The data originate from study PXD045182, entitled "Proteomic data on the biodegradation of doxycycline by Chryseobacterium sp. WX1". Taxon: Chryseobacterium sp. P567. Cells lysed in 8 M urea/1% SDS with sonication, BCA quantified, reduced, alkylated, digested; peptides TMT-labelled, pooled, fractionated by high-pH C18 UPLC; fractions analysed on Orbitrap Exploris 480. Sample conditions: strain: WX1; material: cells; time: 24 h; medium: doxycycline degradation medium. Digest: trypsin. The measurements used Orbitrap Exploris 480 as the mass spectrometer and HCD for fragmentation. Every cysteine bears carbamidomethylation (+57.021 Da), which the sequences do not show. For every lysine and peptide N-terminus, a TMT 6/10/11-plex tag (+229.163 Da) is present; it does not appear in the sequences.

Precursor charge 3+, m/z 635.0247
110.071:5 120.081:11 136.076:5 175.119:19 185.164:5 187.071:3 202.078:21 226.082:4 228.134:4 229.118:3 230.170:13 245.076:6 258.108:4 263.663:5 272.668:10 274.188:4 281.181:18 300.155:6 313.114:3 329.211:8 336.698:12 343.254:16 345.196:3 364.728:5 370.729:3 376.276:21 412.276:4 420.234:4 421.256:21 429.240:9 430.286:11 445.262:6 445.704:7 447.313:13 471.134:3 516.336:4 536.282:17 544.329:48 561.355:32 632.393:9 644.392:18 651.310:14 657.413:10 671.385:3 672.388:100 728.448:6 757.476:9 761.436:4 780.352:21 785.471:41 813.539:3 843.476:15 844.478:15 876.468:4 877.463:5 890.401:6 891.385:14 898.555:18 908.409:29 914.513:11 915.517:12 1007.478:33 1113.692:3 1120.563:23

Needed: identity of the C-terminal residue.
Lysine, written K.

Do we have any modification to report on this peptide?
None.

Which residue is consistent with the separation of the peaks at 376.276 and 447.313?
A gap of 71.037 fits alanine (A), residue mass 71.037.

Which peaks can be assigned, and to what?
376.276 [y1+ +K] | 447.313 [y2+ +A] | 561.355 [y3+ +N] | 281.181 [y3++] | 632.393 [y4+ +A] | 761.436 [y5+ +E] | 876.468 [y6+ +D] | 445.262 [b2+ +SQ] | 544.329 [b3+ +V] | 657.413 [b4+ +L] | 728.448 [b5+ +A] | 843.476 [b6+ +D] | 914.513 [b7+ +A] | 430.286 [y2-NH3+] | 272.668 [y3-NH3++] | 516.336 [a3+] | 258.108 [internal ADA] | 300.155 [internal LAD] | 230.170 [whole tag] | 844.478 [b6+ M+1] | 915.517 [b7+ M+1]

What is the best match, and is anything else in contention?
1. SQVLADALDEANAK [almost certain]

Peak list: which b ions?
b2, b3, b4, b5, b6 and b7.

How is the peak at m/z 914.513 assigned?
The peak at m/z 914.513 belongs to b7+, i.e. the first 7 residues (SQVLADA), charge 1+.

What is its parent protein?
Isocitrate dehydrogenase [NADP] (EG352_06005, A0AAD1DVL9, Chryseobacterium indologenes), residues 625 to 638 (other genes whose proteins hold it: 4).

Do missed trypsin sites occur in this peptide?
Count: 0.